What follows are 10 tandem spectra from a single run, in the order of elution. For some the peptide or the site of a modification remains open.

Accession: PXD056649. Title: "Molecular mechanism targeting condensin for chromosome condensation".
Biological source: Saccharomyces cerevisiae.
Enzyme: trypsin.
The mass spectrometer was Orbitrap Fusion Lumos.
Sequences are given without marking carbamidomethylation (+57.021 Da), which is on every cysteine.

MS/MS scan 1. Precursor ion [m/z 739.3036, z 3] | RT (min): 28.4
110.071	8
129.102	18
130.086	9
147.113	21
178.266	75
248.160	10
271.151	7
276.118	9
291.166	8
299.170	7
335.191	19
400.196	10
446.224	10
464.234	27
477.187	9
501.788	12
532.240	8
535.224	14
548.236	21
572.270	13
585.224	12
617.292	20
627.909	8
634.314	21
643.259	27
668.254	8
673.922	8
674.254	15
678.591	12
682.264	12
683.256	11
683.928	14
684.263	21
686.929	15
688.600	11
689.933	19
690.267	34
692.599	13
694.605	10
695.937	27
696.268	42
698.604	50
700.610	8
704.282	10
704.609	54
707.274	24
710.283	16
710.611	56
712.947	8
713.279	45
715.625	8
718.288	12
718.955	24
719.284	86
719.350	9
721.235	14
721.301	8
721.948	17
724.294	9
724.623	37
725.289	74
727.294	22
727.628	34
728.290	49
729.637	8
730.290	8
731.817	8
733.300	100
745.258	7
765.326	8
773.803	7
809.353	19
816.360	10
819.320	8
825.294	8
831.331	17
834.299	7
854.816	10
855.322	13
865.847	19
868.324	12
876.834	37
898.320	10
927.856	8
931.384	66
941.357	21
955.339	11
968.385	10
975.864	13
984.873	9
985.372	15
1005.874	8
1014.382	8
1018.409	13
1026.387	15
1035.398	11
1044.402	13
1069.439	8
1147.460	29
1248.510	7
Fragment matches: {"y1": 147.113, "y2": 248.160, "y3": 335.191, "y4": 464.234, "y6": 730.290, "y7": 831.331, "y8": 968.385, "y9": 1069.439, "y9(2+)": 535.224, "y11(2+)": 643.259, "b2": 271.151, "b3": 400.196, "b7": 816.360, "b8": 931.384, "b9": 1018.409, "b10": 1147.460, "b11": 1248.510, "b14(2+)": 819.320, "b15(2+)": 876.834, "b16(2+)": 941.357, "b17(2+)": 984.873, "b18(2+)": 1035.398, "y1-18": 129.102, "y1-17": 130.086, "y4-18": 446.224, "b15-17(2+)": 868.324, "b17-18(2+)": 975.864, "b18-18(2+)": 1026.387, "parent-18(3+)": 733.300, "Imm-H": 110.071, "b17(2+) iso1": 985.372}
Possible sequences: {"NREQSSNDSETHTEDESTK with a sodium ion in place of a proton (+21.982 Da) (unlocalised)": 0.90}
From protein: Condensin complex subunit 2 (BRN1, P38170)
Taxon: Saccharomyces cerevisiae

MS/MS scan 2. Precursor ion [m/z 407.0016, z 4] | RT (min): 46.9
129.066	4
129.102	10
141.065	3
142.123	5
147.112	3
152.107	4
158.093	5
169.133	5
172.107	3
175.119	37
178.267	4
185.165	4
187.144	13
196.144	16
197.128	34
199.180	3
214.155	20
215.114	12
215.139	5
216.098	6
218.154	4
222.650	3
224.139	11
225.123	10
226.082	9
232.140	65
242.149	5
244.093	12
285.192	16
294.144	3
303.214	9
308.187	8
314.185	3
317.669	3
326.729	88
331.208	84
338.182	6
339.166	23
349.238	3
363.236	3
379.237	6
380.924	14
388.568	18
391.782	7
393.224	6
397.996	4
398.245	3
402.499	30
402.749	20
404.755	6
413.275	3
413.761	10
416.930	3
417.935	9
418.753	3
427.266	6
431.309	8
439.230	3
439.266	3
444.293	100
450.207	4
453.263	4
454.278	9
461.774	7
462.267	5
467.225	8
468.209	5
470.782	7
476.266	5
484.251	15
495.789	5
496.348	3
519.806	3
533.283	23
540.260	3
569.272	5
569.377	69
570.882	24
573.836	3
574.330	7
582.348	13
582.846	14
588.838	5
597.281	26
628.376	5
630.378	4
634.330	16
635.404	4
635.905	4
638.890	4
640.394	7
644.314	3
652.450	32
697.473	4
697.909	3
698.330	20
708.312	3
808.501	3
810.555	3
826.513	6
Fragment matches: no assignments
Possible sequences: not identified

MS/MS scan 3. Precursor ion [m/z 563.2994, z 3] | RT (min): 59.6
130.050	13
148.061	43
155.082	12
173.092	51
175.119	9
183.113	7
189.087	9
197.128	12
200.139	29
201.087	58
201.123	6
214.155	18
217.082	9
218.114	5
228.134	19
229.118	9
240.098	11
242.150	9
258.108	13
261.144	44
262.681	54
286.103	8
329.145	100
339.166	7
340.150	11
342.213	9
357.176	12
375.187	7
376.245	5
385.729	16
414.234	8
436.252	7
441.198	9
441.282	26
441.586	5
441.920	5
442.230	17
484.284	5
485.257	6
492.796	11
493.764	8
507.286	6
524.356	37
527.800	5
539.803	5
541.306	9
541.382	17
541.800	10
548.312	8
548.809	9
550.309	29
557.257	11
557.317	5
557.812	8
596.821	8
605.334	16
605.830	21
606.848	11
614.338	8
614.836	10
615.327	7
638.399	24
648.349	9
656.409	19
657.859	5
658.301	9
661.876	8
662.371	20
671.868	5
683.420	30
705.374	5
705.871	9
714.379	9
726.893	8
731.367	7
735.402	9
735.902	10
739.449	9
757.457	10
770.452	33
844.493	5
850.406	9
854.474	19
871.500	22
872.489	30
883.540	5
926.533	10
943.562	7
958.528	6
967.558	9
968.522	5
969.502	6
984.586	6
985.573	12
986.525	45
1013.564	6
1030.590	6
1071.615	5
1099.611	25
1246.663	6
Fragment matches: no assignments
Possible sequences: unidentified

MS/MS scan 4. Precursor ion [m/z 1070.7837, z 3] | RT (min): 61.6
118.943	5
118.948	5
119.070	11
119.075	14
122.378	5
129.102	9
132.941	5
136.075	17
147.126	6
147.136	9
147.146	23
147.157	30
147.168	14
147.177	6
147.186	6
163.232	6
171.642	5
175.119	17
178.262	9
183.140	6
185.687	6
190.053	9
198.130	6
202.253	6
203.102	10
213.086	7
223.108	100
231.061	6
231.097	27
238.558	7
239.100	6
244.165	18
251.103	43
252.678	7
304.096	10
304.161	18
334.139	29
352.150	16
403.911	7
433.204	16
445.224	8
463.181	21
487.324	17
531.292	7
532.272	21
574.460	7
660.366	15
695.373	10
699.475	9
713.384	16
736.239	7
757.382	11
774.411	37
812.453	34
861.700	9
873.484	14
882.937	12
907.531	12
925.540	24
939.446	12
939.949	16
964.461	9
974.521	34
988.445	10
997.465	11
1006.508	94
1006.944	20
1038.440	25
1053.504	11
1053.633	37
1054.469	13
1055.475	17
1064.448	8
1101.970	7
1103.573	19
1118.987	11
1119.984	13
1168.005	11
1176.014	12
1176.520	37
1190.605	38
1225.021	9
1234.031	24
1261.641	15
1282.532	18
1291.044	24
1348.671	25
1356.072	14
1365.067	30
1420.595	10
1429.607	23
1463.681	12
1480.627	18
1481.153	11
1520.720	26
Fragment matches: {"y1": 175.119, "y2": 304.161, "y3": 433.204, "y4": 532.272, "y5": 660.366, "y6": 774.411, "y7": 873.484, "y8": 974.521, "y9": 1103.573, "y10": 1190.605, "y11": 1261.641, "y12": 1348.671, "y14": 1520.720, "y17(2+)": 939.446, "y19(2+)": 1054.469, "y20(2+)": 1118.987, "y21(2+)": 1176.014, "y23(2+)": 1291.044, "b2": 251.103, "b3": 352.150, "y6-17": 757.382, "y18-17(2+)": 988.445, "y22-17(2+)": 1225.021, "y23-17(2+)": 1282.532, "y24-17(2+)": 1356.072, "y25-17(2+)": 1420.595, "b3-18": 334.139, "b4-18": 463.181, "a2": 223.108, "parent-17(3+)": 1064.448, "internal-TE-28": 203.102, "internal-TE-18": 213.086, "internal-DD": 231.061, "internal-TE": 231.097, "Imm-Y": 136.075, "y17(2+) iso1": 939.949, "y21(2+) iso1": 1176.520}
Possible sequences: {"SYTEFDDNEDDDNKGDSASETVNKVEER selected as M+2": 0.95, "SYTEFDDN[+0.9840]EDDDNKGDSASETVNKVEER selected as M+1": 0.05}
The extra dalton could be deamidation or an isotope peak.
Elemental formula: C129H194N36O60
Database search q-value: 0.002
From protein: Protein ZDS1 (ZDS1, P50111)
Taxon: Saccharomyces cerevisiae

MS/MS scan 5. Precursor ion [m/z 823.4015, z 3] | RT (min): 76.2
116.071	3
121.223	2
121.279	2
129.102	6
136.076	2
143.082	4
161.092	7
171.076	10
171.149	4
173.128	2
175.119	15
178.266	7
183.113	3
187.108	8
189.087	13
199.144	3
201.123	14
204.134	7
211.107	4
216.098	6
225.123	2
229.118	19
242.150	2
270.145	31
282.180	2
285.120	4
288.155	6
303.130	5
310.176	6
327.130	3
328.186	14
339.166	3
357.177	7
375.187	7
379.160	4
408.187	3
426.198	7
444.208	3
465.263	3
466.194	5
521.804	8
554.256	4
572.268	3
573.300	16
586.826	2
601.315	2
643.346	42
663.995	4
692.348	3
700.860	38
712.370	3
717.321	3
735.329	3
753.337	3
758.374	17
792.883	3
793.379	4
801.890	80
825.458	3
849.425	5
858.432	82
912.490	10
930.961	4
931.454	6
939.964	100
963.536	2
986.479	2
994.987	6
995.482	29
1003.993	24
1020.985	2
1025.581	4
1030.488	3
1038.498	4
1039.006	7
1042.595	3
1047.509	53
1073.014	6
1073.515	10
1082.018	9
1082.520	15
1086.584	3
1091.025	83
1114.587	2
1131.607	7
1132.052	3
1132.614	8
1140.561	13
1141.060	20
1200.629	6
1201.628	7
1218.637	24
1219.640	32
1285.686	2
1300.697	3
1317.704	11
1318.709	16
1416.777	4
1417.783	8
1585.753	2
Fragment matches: {"y1": 175.119, "y5": 573.300, "y8(2+)": 465.263, "y9": 1042.595, "y9(2+)": 521.804, "y11": 1285.686, "y11(2+)": 643.346, "y12(2+)": 700.860, "y13(2+)": 758.374, "y14(2+)": 801.890, "y15(2+)": 858.432, "y16(2+)": 939.964, "y17(2+)": 1003.993, "y18(2+)": 1047.509, "y19(2+)": 1091.025, "y20(2+)": 1140.561, "b2": 189.087, "b3": 288.155, "b4": 375.187, "b7": 753.337, "y6-17": 712.370, "y7-17": 825.458, "y8-17": 912.490, "y9-17": 1025.581, "y12-17(2+)": 692.348, "y14-17": 1585.753, "y14-18(2+)": 792.883, "y14-17(2+)": 793.379, "y15-18(2+)": 849.425, "y16-18(2+)": 930.961, "y16-17(2+)": 931.454, "y17-18(2+)": 994.987, "y17-17(2+)": 995.482, "y18-18(2+)": 1038.498, "y19-18(2+)": 1082.018, "y19-17(2+)": 1082.520, "y20-17(2+)": 1132.052, "b2-18": 171.076, "b3-18": 270.145, "b4-18": 357.177, "b5-18": 444.208, "b6-18": 572.268, "b7-18": 735.329, "a2": 161.092, "internal-TV-28": 173.128, "internal-TV-18": 183.113, "internal-VS": 187.108, "internal-TV": 201.123, "internal-SQ": 216.098, "internal-SSQ-18": 285.120, "internal-SSQ": 303.130, "internal-SQY": 379.160, "internal-SSQY": 466.194, "Imm-Y": 136.076, "y18-18(2+) iso1": 1039.006, "y20(2+) iso1": 1141.060}
Possible sequences: {"STVSSQYLSDDNELSLRPATER": 0.99}
Elemental formula: C102H166N30O41
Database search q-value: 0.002
Specificity: one end was not made by the enzyme

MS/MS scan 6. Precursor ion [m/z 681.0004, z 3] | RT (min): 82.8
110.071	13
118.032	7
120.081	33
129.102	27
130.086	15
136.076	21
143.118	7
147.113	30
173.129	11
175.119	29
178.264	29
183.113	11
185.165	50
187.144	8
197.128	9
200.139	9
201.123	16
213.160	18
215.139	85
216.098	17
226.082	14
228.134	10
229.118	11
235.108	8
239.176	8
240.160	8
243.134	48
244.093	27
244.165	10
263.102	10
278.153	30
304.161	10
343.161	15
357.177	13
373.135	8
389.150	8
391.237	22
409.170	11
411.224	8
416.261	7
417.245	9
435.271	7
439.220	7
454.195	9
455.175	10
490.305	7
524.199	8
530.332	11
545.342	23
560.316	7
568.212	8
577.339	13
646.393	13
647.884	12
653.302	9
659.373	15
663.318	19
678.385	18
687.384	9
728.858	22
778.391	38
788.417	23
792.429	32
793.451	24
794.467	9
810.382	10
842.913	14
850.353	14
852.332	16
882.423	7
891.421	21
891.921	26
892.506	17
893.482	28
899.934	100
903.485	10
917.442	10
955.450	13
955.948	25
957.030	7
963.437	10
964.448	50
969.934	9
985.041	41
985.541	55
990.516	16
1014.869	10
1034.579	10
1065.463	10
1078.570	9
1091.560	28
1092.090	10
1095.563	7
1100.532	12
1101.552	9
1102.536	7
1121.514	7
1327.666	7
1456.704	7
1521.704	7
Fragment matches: {"y1": 147.113, "y2": 278.153, "y3": 391.237, "y4": 490.305, "y5": 577.339, "y6": 678.385, "y7": 792.429, "y8": 893.482, "y13": 1456.704, "y13(2+)": 728.858, "y14(2+)": 778.391, "y15(2+)": 842.913, "y16(2+)": 899.934, "y17(2+)": 964.448, "b2": 243.134, "b3": 357.177, "b7": 850.353, "b8": 963.437, "y1-18": 129.102, "y1-17": 130.086, "y5-17": 560.316, "y16-17(2+)": 891.421, "y17-18(2+)": 955.450, "y17-17(2+)": 955.948, "a2": 215.139, "internal-NEV": 343.161, "internal-ENE": 373.135, "y16-17(2+) iso1": 891.921}
Possible sequences: {"IENEVENINATNTSVLMK and a sodium ion in place of a proton (+21.982 Da), position not fixed by the fragments": 0.90}
From protein: Condensin complex subunit 1 (YCS4, Q06156)
Taxon: Saccharomyces cerevisiae

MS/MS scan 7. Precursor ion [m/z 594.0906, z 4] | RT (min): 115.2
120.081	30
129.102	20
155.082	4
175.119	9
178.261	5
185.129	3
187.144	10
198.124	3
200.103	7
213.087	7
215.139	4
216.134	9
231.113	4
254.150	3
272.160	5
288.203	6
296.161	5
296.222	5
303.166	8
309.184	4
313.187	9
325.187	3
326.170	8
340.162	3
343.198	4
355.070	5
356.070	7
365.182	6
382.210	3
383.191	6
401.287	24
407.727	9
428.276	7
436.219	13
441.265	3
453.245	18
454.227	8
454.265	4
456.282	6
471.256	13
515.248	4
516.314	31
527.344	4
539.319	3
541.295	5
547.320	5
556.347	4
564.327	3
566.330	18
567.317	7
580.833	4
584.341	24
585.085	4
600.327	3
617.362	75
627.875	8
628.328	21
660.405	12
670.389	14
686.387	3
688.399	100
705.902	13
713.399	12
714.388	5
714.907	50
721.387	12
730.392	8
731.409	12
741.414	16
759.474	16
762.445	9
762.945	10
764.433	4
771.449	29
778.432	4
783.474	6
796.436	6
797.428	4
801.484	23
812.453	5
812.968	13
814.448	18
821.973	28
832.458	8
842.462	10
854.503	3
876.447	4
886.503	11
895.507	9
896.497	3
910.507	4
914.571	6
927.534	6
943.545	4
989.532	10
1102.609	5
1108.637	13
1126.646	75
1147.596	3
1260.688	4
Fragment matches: {"y1": 175.119, "y2": 288.203, "y3": 401.287, "y4": 516.314, "y5": 617.362, "y5(2+)": 309.184, "y6": 688.399, "y7": 801.484, "y8": 914.571, "y10": 1126.646, "y11(2+)": 627.875, "y13(2+)": 714.907, "y14(2+)": 771.449, "y15(2+)": 821.973, "y16(2+)": 895.507, "b2": 200.103, "b3": 313.187, "b5": 471.256, "b6": 584.341, "b7": 731.409, "b8": 832.458, "b14(2+)": 730.392, "y6-18": 670.389, "y7-18": 783.474, "y10-18": 1108.637, "y13-18(2+)": 705.902, "y14-18(2+)": 762.445, "y15-18(2+)": 812.968, "y16-18(2+)": 886.503, "b3-17": 296.161, "b4-18": 382.210, "b4-17": 383.191, "b5-18": 453.245, "b5-17": 454.227, "b6-18": 566.330, "b6-17": 567.317, "b7-18": 713.399, "b7-17": 714.388, "b8-18": 814.448, "b9-18": 927.534, "b14-18(2+)": 721.387, "a6": 556.347, "internal-AL": 185.129, "internal-TI-28": 187.144, "internal-SK-18": 198.124, "internal-PD": 213.087, "internal-TI": 215.139, "internal-SK": 216.134, "internal-ALS-18": 254.150, "internal-ALS": 272.160, "internal-SSK": 303.166, "internal-PDI": 326.170, "internal-ALSA": 343.198, "internal-KPDI": 454.265, "Imm-F": 120.081, "y14-18(2+) iso1": 762.945}
Possible sequences: {"QALSALFTISSKPDILATDLIR": 0.99}
Elemental formula: C107H181N27O33
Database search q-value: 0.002
From protein: Condensin complex subunit 1 (YCS4, Q06156)
Taxon: Saccharomyces cerevisiae
Specificity: one end was not made by the enzyme

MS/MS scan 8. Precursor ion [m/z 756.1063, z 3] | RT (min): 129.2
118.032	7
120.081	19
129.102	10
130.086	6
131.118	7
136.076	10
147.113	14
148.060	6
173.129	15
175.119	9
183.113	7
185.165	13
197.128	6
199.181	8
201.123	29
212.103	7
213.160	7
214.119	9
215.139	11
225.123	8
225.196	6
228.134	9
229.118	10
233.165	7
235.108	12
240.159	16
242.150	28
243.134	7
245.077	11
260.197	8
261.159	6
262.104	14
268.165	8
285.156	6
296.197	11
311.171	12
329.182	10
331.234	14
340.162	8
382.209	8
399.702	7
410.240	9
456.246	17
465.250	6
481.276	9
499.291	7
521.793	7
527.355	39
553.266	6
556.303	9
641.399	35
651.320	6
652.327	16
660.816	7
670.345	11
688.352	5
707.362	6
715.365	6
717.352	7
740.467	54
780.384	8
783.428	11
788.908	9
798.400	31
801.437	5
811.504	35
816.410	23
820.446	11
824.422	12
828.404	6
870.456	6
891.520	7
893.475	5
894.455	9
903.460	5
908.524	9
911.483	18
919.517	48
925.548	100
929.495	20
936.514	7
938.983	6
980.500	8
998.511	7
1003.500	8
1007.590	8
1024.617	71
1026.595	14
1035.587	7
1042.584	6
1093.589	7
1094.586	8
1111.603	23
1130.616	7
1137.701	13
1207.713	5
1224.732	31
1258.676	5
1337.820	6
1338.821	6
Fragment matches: {"y1": 147.113, "y2": 260.197, "y3": 331.234, "y5": 527.355, "y6": 641.399, "y7": 740.467, "y8": 811.504, "y9": 925.548, "y10": 1024.617, "y11": 1137.701, "y12": 1224.732, "y13": 1337.820, "b2": 242.150, "b3": 329.182, "b5": 499.291, "b7": 715.365, "b8": 816.410, "b9": 929.495, "b10": 1042.584, "y1-18": 129.102, "y1-17": 130.086, "y9-17": 908.524, "y10-17": 1007.590, "y12-17": 1207.713, "b2-17": 225.123, "b3-18": 311.171, "b4-18": 410.240, "b5-18": 481.276, "b8-18": 798.400, "b9-18": 911.483, "b11-18": 1111.603, "internal-IS-28": 173.129, "internal-IS-18": 183.113, "internal-IV-28": 185.165, "internal-PV": 197.128, "internal-IS": 201.123, "internal-NP": 212.103, "internal-IV": 213.160, "internal-VN": 214.119, "internal-TL": 215.139, "internal-PVA": 268.165, "internal-VNA": 285.156, "internal-AVNP": 382.209, "y13 iso1": 1338.821}
Possible sequences: {"IQSVASETLISIVNAVNPVAIK": 0.99}
Elemental formula: C101H176N26O32
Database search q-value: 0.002
From protein: Elongation factor 3A (YEF3, P16521)
Taxon: Saccharomyces cerevisiae
Specificity: one end was not made by the enzyme

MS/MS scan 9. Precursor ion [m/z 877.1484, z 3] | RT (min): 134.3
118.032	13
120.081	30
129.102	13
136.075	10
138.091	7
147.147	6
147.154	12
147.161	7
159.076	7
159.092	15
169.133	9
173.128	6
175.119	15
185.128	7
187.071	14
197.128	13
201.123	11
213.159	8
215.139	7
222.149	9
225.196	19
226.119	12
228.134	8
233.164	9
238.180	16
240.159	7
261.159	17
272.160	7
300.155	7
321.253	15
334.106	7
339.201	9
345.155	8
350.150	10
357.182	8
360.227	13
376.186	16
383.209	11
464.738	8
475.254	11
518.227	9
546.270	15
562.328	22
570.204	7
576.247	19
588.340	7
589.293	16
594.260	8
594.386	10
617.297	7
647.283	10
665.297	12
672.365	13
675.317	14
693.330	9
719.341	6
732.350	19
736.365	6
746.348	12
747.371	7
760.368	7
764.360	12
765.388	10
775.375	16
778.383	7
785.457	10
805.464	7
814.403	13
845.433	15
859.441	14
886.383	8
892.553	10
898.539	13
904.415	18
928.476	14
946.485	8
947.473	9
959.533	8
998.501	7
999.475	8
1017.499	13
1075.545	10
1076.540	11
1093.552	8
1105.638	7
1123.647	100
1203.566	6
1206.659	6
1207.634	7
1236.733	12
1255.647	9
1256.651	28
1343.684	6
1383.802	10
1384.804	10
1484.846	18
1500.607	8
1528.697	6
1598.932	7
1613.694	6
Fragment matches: {"y6": 672.365, "y7": 785.457, "y8": 898.539, "y10": 1123.647, "y10(2+)": 562.328, "y11": 1236.733, "y12": 1383.802, "y13": 1484.846, "b2": 187.071, "b3": 300.155, "b7": 845.433, "y1-18": 129.102, "y10-18": 1105.638, "a2": 159.076, "a3": 272.160, "internal-IPQ": 339.201, "internal-PVW": 383.209, "internal-PVWY": 546.270, "internal-PVWYW": 732.350, "Imm-F": 120.081, "Imm-Y": 136.075, "Imm-W": 159.092, "y12 iso1": 1384.804}
Possible sequences: {"GEIPVWYWITFIPQLLTSLSHK selected as M+1": 0.90}
Elemental formula: C129H190N28O31
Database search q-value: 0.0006
From protein: SAGA complex/NuA4 acetyltransferase complex subunit TRA1 (TRA1, P38811)
Taxon: Saccharomyces cerevisiae

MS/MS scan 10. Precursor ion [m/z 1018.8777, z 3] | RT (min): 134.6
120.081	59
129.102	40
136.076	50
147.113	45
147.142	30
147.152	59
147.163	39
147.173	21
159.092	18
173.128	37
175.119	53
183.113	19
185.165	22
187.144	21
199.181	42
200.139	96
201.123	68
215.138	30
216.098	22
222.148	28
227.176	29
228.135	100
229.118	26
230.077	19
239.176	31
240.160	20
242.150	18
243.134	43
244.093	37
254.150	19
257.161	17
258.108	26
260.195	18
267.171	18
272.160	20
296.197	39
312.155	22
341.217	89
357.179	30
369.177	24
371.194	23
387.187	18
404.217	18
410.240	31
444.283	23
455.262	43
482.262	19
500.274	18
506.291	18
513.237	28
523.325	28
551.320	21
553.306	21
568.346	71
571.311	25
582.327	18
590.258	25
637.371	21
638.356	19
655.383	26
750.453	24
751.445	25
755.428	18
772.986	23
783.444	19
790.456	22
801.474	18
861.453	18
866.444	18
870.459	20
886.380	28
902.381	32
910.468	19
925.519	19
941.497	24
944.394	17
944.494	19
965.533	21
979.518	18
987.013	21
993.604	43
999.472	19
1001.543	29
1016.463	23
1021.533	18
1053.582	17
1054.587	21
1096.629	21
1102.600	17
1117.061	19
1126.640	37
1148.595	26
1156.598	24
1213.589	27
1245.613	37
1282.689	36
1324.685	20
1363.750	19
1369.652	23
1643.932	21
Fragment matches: {"y1": 147.113, "y3": 404.217, "y7": 902.381, "b2": 228.135, "b3": 341.217, "b4": 455.262, "b5": 568.346, "b6": 655.383, "b11": 1096.629, "b13": 1282.689, "y1-18": 129.102, "y2-18": 257.161, "y3-17": 387.187, "b5-17": 551.320, "b6-18": 637.371, "b6-17": 638.356, "b7-18": 750.453, "b7-17": 751.445, "b10-18": 965.533, "a2": 200.139, "internal-GAS": 216.098, "internal-IGA": 242.150, "internal-ASI-18": 254.150, "internal-ASI": 272.160, "internal-LEQ": 371.194, "Imm-Y": 136.076}
Possible sequences: {"NLINLSIGASIADLASLEQLLGM[+15.9949]MYEQK selected as M+3": 0.50, "NLINLSIGASIADLASLEQLLGMM[+15.9949]YEQK selected as M+3": 0.40}
These differ only in where the modification sits.
From protein: Condensin complex subunit 1 (YCS4, Q06156)
Taxon: Saccharomyces cerevisiae